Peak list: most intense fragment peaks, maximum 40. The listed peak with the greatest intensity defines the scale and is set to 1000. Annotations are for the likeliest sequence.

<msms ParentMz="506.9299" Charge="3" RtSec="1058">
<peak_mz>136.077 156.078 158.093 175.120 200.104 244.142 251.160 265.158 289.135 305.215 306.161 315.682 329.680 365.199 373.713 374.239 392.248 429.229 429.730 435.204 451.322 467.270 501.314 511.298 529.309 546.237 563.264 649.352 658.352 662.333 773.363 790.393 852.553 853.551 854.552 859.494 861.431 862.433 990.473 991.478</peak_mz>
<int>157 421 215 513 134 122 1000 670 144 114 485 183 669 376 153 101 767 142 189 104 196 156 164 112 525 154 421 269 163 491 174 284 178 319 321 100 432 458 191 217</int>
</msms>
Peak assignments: 392.248 is b1, 265.158 is b2^2, 329.680 is b3^2, 529.309 is b2, 175.120 is y1, 662.333 is y5, 306.161 is y2, 862.433 is y7 13C, 861.431 is y7, 563.264 is y4, 365.199 is b4^2, 790.393 is y6, 991.478 is y8 13C, 158.093 is y1-NH3, 990.473 is y8, 773.363 is y6-NH3, 501.314 is a2, 658.352 is b3, 546.237 is y4-NH3, 289.135 is y2-NH3, 429.229 is b5^2, 200.104 is int. AQ, 305.215 is whole tag, 511.298 is b2-H2O, 435.204 is y3
Sequence: (+304.21)-SHEAQVQEMR - very high
Modifications: a TMTpro tag on the N-terminus
Molecular formula: C56[13C]7H104N18[15N]2O21S
Theoretical neutral mass: 1517.7581 Da
Bond coverage: 9 of 9
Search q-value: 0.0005
Protein: Myosin-11 (Myh11, O08638)
Location: 1189-1198
Neutral mass: 1517.768 Da
Order not shown by the fragments: none

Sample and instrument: The sample originates from Mus musculus. Hippocampal tissue fractions run on short gels, in-gel trypsin digestion, TMT18-plex labelling, pooled, basic pH RP fractionation, nano C18 90 min gradient LC-MS/MS on Orbitrap Exploris 480, data-dependent HCD. The sample: run type: fraction series; material: hippocampus; fraction: 20. Digestion: trypsin. The fragmentation method was HCD, and the measurements were made on Orbitrap Exploris 480.